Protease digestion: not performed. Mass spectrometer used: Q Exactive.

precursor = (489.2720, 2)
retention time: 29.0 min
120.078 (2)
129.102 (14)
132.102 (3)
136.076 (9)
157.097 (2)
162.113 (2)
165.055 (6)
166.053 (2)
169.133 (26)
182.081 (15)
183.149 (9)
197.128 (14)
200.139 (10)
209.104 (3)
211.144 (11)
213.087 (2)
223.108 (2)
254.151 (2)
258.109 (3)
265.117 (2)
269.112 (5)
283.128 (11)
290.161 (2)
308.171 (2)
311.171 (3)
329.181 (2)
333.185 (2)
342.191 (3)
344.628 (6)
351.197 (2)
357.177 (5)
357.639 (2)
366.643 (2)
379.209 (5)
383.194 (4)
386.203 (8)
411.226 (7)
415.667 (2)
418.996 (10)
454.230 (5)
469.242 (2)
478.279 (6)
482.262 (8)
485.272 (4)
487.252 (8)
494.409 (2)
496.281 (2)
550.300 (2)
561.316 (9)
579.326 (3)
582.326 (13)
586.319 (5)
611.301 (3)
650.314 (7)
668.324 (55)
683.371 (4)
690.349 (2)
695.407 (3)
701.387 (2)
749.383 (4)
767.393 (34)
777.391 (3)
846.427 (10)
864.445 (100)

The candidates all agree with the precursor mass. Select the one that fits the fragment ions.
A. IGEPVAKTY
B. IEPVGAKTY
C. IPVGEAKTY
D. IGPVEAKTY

C, namely IPVGEAKTY.

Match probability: 99%
Fragment ions: 129.102: internal VG-CO; 136.076: Imm-Y; 157.097: internal VG; 169.133: internal PV-CO; 182.081: y1; 183.149: a2; 197.128: internal PV; 200.139: internal AK; 211.144: b2; 254.151: internal PVG; 258.109: internal GEA; 265.117: y2-H2O; 283.128: y2; 311.171: internal EAK-H2O; 329.181: internal EAK; 357.177: internal VGEA; 383.194: internal PVGE; 386.203: internal GEAK; 411.226: y3; 454.230: internal PVGEA; 482.262: y4; 496.281: b5; 582.326: internal PVGEAK; 611.301: y5; 650.314: y6-H2O; 668.324: y6; 695.407: b7; 749.383: y7-H2O; 767.393: y7; 864.445: y8
Probably mixed in: HAVAVTESY/2 at m/z 488.74, with 209.104: b2; 269.112: y2; 308.171: b3; 379.209: b4; 478.279: b5; 579.326: b6